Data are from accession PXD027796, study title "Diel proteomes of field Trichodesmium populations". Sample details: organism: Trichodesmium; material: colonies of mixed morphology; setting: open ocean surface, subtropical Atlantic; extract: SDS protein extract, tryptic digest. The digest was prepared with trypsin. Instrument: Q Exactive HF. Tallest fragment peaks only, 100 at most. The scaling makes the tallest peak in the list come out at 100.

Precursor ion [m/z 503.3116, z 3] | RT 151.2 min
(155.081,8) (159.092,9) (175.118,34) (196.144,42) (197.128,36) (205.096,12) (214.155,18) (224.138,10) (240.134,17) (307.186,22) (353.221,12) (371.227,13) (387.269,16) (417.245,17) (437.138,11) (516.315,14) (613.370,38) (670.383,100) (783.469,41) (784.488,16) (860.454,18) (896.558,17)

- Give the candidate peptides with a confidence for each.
  1) QILEKLLGPELVR	0.99

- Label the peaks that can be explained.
    175.118 y1
  387.269 y3
  516.315 y4
  613.370 y5
  307.186 y5++
  670.383 y6
  783.469 y7
  896.558 y8
  224.138 b2-H2O
  214.155 a2
  155.081 GP internal
  371.227 LEK internal